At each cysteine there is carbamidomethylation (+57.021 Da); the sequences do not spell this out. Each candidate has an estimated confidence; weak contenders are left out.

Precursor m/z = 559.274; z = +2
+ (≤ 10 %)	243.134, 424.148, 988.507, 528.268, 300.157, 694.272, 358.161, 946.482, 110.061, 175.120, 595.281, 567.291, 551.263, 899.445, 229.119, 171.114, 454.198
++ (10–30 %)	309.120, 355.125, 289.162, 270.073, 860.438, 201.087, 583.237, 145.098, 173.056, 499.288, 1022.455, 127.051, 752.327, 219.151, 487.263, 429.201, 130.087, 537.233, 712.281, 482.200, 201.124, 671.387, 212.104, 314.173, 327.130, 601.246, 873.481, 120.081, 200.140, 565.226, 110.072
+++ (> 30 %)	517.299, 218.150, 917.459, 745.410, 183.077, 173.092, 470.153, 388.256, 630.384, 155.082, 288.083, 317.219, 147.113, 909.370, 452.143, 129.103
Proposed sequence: EAGDDLEAVAK (99%)
Mods: none
Calculated monoisotopic mass: 1116.5299 Da
Matched intensity: 69%
Species: Homo sapiens
Neutral mass: 1116.533 Da
Assigned peaks: 147.11 (y1), 218.15 (y2), 317.22 (y3), 388.26 (y4), 517.30 (y5), 630.38 (y6), 745.41 (y7), 860.44 (y8), 917.46 (y9), 201.09 (b2), 601.25 (b6), 129.10 (y1-H2O), 130.09 (y1-NH3), 200.14 (y2-H2O), 201.12 (y2-NH3), 499.29 (y5-H2O), 899.45 (y9-H2O), 183.08 (b2-H2O), 355.13 (b4-H2O), 470.15 (b5-H2O), 583.24 (b6-H2O), 712.28 (b7-H2O), 173.09 (a2), 171.11 (internal-AV), 173.06 (internal-GD), 229.12 (internal-DL), 243.13 (internal-LE), 288.08 (internal-GDD), 300.16 (internal-EAV), 314.17 (internal-LEA), 358.16 (internal-DLE), 429.20 (internal-DLEA)

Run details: This one is from Homo sapiens. Fragmentation | HCD.